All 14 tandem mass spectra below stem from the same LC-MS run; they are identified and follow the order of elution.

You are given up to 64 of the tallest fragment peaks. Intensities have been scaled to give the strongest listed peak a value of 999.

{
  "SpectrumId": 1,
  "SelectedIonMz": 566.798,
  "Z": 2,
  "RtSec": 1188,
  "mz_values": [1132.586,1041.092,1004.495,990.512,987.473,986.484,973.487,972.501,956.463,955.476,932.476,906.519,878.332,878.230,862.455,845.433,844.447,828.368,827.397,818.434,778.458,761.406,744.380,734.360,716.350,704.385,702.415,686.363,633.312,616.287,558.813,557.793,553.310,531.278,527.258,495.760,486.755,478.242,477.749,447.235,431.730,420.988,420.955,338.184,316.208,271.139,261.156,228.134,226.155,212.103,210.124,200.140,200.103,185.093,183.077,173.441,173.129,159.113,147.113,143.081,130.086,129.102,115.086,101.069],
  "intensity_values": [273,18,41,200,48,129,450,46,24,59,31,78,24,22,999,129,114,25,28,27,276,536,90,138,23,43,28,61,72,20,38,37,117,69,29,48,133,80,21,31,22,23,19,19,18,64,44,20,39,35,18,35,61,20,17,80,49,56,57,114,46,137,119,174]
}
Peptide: AAQTGTRWNK (secure, 99%)
PTMs: none
Theoretical neutral mass: 1131.5785 Da
Intensity explained: 68%
Precursor neutral mass: 1131.581 Da
Interpreted peaks:
- y1, 147.113
- y2, 261.156
- y3, 447.235
- y5, 704.385
- y6, 761.406
- y7, 862.455
- y7^2, 431.730
- y8, 990.512
- y8^2, 495.760
- y9^2, 531.278
- b2, 143.081
- b3, 271.139
- b7, 686.363
- b9, 986.484
- y1-18, 129.102
- y1-17, 130.086
- y6-17, 744.380
- y7-18, 844.447
- y7-17, 845.433
- y8-18, 972.501
- y8-17, 973.487
- y8-18^2, 486.755
- a2, 115.086
- parent-18^2, 557.793
- parent, 1132.586
- internal-AQ, 200.103

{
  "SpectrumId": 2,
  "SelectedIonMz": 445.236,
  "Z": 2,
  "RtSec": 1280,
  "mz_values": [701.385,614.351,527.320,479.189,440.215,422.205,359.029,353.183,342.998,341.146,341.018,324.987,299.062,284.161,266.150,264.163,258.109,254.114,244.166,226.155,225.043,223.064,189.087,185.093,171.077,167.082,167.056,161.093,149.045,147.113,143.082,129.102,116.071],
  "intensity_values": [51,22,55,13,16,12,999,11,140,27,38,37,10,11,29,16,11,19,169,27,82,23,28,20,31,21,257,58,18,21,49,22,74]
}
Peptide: STSSPSVPK (secure, 99%)
PTMs: none
Theoretical neutral mass: 888.4553 Da
Intensity explained: 21%
Precursor neutral mass: 888.457 Da
Interpreted peaks:
- y1, 147.113
- y2, 244.166
- y5, 527.320
- y5^2, 264.163
- y6, 614.351
- y7, 701.385
- b2, 189.087
- y1-18, 129.102
- y2-18, 226.155
- b2-18, 171.077
- b3-18, 258.109
- a2, 161.093

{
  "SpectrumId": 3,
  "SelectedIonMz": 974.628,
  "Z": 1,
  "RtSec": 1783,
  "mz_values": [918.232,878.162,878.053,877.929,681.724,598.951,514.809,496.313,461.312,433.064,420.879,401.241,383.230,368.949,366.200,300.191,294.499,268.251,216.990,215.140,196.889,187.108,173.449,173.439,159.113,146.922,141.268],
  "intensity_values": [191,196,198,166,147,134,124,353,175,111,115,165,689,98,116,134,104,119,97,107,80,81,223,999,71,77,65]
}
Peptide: SVITIVKSK (secure, 99%)
PTMs: none
Theoretical neutral mass: 973.6172 Da
Intensity explained: 32%
Precursor neutral mass: 973.621 Da
Interpreted peaks:
- y4, 461.312
- b2, 187.108
- b3, 300.191
- b4, 401.241
- b4-18, 383.230
- b5-18, 496.313
- a2, 159.113

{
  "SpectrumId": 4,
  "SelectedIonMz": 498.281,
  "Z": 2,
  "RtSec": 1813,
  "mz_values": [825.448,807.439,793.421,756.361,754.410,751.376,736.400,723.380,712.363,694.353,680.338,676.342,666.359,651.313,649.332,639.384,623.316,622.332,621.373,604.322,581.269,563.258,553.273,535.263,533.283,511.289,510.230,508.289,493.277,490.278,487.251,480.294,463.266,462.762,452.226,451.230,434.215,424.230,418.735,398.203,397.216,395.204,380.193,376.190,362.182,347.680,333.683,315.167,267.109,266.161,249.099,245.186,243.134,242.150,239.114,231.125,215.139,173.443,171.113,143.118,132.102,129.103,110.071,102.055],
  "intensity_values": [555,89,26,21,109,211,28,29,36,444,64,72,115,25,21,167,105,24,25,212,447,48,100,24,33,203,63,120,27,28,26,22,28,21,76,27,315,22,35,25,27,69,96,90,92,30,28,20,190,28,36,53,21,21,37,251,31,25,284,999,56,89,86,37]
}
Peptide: AVADKHELL (secure, 99%)
PTMs: none
Theoretical neutral mass: 994.5447 Da
Intensity explained: 62%
Precursor neutral mass: 994.547 Da
Interpreted peaks:
- y1, 132.102
- y2, 245.186
- y4, 511.289
- y5, 639.384
- y6, 754.410
- y7, 825.448
- y8^2, 462.762
- b2, 171.113
- b3, 242.150
- b6, 622.332
- b7, 751.376
- b7^2, 376.190
- y4-18, 493.277
- y5-18, 621.373
- y6-18, 736.400
- y7-18, 807.439
- b6-18, 604.322
- a2, 143.118
- a7, 723.380
- internal-EL-28, 215.139
- internal-HE-28, 239.114
- internal-EL, 243.134
- internal-HE-18, 249.099
- internal-KH, 266.161
- internal-HE, 267.109
- internal-ADK, 315.167
- internal-HEL-18, 362.182
- internal-HEL, 380.193
- internal-KHE, 395.204
- internal-ADKH, 452.226
- internal-KHEL, 508.289
- internal-DKHE, 510.230
- Imm-E, 102.055
- Imm-H, 110.071

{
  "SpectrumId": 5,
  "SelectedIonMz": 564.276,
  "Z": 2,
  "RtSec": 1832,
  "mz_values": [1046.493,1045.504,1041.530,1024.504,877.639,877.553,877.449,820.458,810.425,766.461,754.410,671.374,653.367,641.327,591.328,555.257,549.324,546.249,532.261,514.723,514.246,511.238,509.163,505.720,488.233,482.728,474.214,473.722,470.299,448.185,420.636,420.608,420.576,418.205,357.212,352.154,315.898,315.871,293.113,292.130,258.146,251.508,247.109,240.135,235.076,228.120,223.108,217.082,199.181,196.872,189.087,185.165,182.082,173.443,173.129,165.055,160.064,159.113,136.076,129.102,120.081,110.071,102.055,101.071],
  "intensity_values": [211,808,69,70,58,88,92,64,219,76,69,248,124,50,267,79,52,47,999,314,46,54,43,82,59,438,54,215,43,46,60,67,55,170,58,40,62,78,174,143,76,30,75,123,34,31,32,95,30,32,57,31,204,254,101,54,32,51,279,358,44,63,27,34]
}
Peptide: KEVLGSGM(ox)QY (secure, 99%)
PTMs: oxidation on M8
Theoretical neutral mass: 1126.5329 Da
Intensity explained: 20%
Precursor neutral mass: 1126.537 Da
Interpreted peaks:
- y1, 182.082
- b2, 258.146
- b3, 357.212
- b4, 470.299
- b7, 671.374
- y2-18, 292.130
- y2-17, 293.113
- b2-18, 240.135
- b7-18, 653.367
- b8-64, 754.410
- Imm-Q, 101.071
- Imm-E, 102.055
- Imm-Y, 136.076

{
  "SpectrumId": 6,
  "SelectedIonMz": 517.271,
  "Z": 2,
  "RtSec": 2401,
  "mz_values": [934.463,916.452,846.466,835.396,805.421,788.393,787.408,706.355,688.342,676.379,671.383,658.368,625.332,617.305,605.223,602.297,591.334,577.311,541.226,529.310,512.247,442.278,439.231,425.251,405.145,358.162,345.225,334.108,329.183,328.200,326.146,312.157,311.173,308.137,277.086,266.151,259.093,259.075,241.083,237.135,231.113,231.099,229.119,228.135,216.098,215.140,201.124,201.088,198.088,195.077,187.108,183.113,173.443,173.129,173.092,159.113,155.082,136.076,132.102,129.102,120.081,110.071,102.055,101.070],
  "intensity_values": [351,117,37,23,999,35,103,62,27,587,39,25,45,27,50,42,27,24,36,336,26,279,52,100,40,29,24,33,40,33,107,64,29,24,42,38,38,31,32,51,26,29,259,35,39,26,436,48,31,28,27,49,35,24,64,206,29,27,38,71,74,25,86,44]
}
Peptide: VEEFSPRAV (secure, 99%)
PTMs: none
Theoretical neutral mass: 1032.5240 Da
Intensity explained: 68%
Precursor neutral mass: 1032.527 Da
Interpreted peaks:
- y3, 345.225
- y4, 442.278
- y5, 529.310
- y6, 676.379
- y7, 805.421
- y8, 934.463
- b2, 229.119
- b3, 358.162
- b8, 916.452
- y3-17, 328.200
- y4-17, 425.251
- y6-18, 658.368
- y7-18, 787.408
- y7-17, 788.393
- a2, 201.124
- internal-EE-28, 231.099
- internal-EE-18, 241.083
- internal-EE, 259.093
- Imm-E, 102.055
- Imm-F, 120.081

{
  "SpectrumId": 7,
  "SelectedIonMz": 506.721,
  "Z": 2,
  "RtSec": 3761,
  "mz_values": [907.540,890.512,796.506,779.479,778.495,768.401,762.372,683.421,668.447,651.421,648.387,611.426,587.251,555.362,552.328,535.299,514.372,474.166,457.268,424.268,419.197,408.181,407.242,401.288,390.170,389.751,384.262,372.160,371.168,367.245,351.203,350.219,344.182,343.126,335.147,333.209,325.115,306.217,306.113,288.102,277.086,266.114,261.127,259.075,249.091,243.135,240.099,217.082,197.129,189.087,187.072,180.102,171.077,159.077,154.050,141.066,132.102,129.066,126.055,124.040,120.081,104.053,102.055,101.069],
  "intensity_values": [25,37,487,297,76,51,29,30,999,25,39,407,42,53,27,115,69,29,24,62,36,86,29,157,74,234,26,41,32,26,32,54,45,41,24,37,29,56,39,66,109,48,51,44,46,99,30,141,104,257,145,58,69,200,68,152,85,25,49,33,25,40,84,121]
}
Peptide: GESSMIM(ox)EI (probable, 90%)
PTMs: oxidation on M7
Theoretical neutral mass: 1011.4253 Da
Intensity explained: 17%
Precursor neutral mass: 1011.427 Da
Interpreted peaks:
- y1, 132.102
- y3, 408.181
- b2, 187.072
- y2-18, 243.135
- y3-64, 344.182
- y3-18, 390.170
- y4-64, 457.268
- y7-64, 762.372
- b4-18, 343.126
- b5-18, 474.166
- b6-18, 587.251
- a2, 159.077
- Imm-E, 102.055
- Imm-M, 104.053
Likely co-fragmented peptide: SEQGPLRLI [z=2] - b2 217.082, y3 401.288, y4 514.372, y5 611.426, y6 668.447, b7 768.401, y7 796.506

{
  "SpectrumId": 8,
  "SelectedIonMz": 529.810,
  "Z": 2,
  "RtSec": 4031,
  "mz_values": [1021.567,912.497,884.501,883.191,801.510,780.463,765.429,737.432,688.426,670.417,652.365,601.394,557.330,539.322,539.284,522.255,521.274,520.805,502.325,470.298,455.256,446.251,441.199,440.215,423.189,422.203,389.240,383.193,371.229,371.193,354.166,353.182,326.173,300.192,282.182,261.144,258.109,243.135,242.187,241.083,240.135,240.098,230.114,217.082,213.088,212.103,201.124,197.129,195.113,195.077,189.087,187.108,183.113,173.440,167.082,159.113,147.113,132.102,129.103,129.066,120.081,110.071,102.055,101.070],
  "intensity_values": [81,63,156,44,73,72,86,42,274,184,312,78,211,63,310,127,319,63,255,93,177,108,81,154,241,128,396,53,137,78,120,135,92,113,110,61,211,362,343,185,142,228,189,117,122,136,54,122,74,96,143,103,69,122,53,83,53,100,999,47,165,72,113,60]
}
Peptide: QEISVLKEL (secure, 99%)
PTMs: none
Theoretical neutral mass: 1057.6019 Da
Intensity explained: 56%
Precursor neutral mass: 1057.605 Da
Interpreted peaks:
- y1, 132.102
- y2, 261.144
- y3, 389.240
- y4, 502.325
- y5, 601.394
- y6, 688.426
- y7, 801.510
- b2, 258.109
- b3, 371.193
- y2-18, 243.135
- y3-18, 371.229
- y6-18, 670.417
- b2-18, 240.098
- b2-17, 241.083
- b3-18, 353.182
- b3-17, 354.166
- b4-18, 440.215
- b4-17, 441.199
- b5-18, 539.284
- b6-18, 652.365
- b7-18, 780.463
- b8-18^2, 455.256
- a1, 101.070
- a2, 230.114
- parent-18^2, 520.805
- internal-SV-28, 159.113
- internal-IS-18, 183.113
- internal-SV, 187.108
- internal-IS, 201.124
- internal-LK, 242.187
- internal-ISV-18, 282.182
- internal-ISV, 300.192
- internal-VLKE, 470.298
- Imm-E, 102.055

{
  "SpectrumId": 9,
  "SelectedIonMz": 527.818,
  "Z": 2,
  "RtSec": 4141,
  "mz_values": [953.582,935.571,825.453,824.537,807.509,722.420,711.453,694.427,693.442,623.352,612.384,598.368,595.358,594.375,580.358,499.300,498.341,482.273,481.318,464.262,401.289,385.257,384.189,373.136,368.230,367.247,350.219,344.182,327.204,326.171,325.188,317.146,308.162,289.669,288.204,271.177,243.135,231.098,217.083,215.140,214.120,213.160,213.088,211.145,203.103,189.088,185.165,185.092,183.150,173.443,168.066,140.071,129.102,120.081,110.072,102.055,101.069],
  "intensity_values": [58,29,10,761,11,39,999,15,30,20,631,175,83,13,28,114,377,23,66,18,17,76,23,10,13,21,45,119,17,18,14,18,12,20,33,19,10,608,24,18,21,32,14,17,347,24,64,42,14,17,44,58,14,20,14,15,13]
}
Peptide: TEIVNPLRI (secure, 99%)
PTMs: none
Theoretical neutral mass: 1053.6182 Da
Intensity explained: 82%
Precursor neutral mass: 1053.621 Da
Interpreted peaks:
- y2, 288.204
- y3, 401.289
- y4, 498.341
- y5, 612.384
- y6, 711.453
- y7, 824.537
- y8, 953.582
- b2, 231.098
- b3, 344.182
- y2-17, 271.177
- y4-17, 481.318
- y5-17, 595.358
- y6-17, 694.427
- y7-17, 807.509
- y8-18, 935.571
- b2-18, 213.088
- b3-18, 326.171
- a2, 203.103
- internal-PL-28, 183.150
- internal-IV-28, 185.165
- internal-PL, 211.145
- internal-IV, 213.160
- internal-VN, 214.120
- internal-EI-28, 215.140
- internal-EI, 243.135
- internal-NPL, 325.188
- internal-IVN, 327.204
- internal-PLR, 367.247
- Imm-E, 102.055

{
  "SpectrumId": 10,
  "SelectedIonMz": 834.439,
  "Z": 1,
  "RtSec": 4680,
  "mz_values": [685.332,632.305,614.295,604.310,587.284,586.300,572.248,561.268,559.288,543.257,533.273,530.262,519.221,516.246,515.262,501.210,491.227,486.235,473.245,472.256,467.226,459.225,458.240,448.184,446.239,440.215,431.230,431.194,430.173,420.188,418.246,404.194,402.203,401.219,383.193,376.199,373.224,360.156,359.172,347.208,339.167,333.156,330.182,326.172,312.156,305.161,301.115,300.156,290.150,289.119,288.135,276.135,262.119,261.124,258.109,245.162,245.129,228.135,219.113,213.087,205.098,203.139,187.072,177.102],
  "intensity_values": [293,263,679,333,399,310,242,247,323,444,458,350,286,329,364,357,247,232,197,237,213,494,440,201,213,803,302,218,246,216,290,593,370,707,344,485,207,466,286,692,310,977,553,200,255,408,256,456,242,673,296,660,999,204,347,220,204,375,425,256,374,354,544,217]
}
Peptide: GELGGFAAI (probable, 90%)
PTMs: none
Theoretical neutral mass: 833.4283 Da
Intensity explained: 18%
Precursor neutral mass: 833.432 Da
Interpreted peaks:
- y2, 203.139
- b2, 187.072
- b3, 300.156
- b6, 561.268
- b7, 632.305
- b4-18, 339.167
- b6-18, 543.257
- b7-18, 614.295
- b8-18, 685.332
- a6, 533.273
- a7, 604.310

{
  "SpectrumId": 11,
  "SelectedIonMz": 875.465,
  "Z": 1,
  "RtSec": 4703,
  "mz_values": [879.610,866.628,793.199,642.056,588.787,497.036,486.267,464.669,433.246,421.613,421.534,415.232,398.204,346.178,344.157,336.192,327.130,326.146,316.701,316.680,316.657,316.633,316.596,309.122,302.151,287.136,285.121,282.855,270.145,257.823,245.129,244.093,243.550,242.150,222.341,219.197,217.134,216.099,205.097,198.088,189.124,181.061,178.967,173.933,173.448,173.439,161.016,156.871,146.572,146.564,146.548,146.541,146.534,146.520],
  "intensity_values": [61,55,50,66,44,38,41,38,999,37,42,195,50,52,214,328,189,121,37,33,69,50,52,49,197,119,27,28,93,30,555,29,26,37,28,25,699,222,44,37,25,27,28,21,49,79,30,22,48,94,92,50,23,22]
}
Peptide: SQAGVPFGL (secure, 99%)
PTMs: none
Theoretical neutral mass: 874.4549 Da
Intensity explained: 46%
Precursor neutral mass: 874.458 Da
Interpreted peaks:
- y2, 189.124
- y3, 336.192
- y4, 433.246
- b2, 216.099
- b3, 287.136
- b4, 344.157
- y4-18, 415.232
- b4-18, 326.146
- b4-17, 327.130
- internal-PFG, 302.151

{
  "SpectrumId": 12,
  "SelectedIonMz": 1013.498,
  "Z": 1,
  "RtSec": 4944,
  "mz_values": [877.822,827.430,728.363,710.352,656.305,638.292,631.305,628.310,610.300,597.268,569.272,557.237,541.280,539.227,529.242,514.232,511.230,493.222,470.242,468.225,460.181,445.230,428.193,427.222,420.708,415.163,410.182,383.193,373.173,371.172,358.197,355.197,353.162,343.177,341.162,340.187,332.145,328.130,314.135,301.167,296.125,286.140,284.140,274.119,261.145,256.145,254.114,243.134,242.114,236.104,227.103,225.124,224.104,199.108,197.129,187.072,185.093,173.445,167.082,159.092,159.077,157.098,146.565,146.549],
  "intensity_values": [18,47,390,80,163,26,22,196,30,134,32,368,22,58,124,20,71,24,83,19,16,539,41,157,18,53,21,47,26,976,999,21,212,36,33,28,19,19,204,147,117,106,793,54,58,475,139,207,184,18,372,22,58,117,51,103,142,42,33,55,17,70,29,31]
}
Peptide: GEVPWSPEL (secure, 99%)
PTMs: none
Theoretical neutral mass: 1012.4866 Da
Intensity explained: 57%
Precursor neutral mass: 1012.491 Da
Interpreted peaks:
- y2, 261.145
- y3, 358.197
- y4, 445.230
- y5, 631.305
- y6, 728.363
- y7, 827.430
- b2, 187.072
- b3, 286.140
- b4, 383.193
- b5, 569.272
- b6, 656.305
- y2-18, 243.134
- y3-18, 340.187
- y4-18, 427.222
- y6-18, 710.352
- b6-18, 638.292
- a2, 159.077
- a4, 355.197
- a5, 541.280
- a6, 628.310
- internal-SPE-18, 296.125
- internal-SPE, 314.135
- internal-PWS-18, 353.162
- internal-PWS, 371.172
- internal-PWSP, 468.225
- internal-VPWS, 470.242
- internal-PWSPE, 597.268
- Imm-W, 159.092

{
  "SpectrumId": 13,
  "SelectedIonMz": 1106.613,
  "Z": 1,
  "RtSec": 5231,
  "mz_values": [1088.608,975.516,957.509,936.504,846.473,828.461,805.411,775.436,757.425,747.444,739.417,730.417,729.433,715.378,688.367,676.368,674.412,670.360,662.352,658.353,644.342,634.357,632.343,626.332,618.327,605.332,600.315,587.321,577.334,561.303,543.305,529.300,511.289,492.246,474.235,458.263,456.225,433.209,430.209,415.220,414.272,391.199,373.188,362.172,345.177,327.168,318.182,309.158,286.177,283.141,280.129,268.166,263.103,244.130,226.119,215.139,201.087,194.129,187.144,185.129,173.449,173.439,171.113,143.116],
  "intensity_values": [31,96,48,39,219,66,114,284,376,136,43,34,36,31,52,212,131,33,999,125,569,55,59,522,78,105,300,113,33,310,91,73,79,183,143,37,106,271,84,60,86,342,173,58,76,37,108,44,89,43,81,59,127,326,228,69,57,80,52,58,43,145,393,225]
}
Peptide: AVFDKTLAEL (secure, 99%)
PTMs: none
Theoretical neutral mass: 1105.6019 Da
Intensity explained: 65%
Precursor neutral mass: 1105.606 Da
Interpreted peaks:
- y6, 674.412
- y8, 936.504
- b2, 171.113
- b3, 318.182
- b4, 433.209
- b5, 561.303
- b6, 662.352
- b7, 775.436
- b8, 846.473
- b9, 975.516
- b6-18, 644.342
- b7-18, 757.425
- b8-18, 828.461
- b9-18, 957.509
- a2, 143.116
- a6, 634.357
- a7, 747.444
- parent-18, 1088.608
- internal-LA, 185.129
- internal-TL-28, 187.144
- internal-AE, 201.087
- internal-TL, 215.139
- internal-DK, 244.130
- internal-FD, 263.103
- internal-TLA-18, 268.166
- internal-TLA, 286.177
- internal-DKT-18, 327.168
- internal-DKT, 345.177
- internal-VFD, 362.172
- internal-FDK, 391.199
- internal-KTLA, 414.272
- internal-TLAE, 415.220
- internal-DKTL, 458.263
- internal-FDKT, 492.246

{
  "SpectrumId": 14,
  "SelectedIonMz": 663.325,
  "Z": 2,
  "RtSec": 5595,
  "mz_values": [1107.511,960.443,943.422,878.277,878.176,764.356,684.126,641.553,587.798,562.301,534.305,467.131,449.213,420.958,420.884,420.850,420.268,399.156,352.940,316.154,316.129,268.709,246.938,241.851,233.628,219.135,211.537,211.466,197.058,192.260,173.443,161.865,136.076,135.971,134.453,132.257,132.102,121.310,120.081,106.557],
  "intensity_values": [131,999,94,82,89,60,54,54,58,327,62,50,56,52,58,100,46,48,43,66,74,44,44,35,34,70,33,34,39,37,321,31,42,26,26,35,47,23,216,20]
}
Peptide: REYLPEGDFSI (secure, 99%)
PTMs: none
Theoretical neutral mass: 1324.6299 Da
Intensity explained: 56%
Precursor neutral mass: 1324.635 Da
Interpreted peaks:
- y1, 132.102
- y2, 219.135
- y7, 764.356
- b3, 449.213
- b4, 562.301
- b8, 960.443
- b9, 1107.511
- b8-17, 943.422
- a4, 534.305
- Imm-F, 120.081
- Imm-Y, 136.076

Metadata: Sample organism: Homo sapiens. Enzyme field: none; sample not digested. Instrument: Orbitrap Fusion.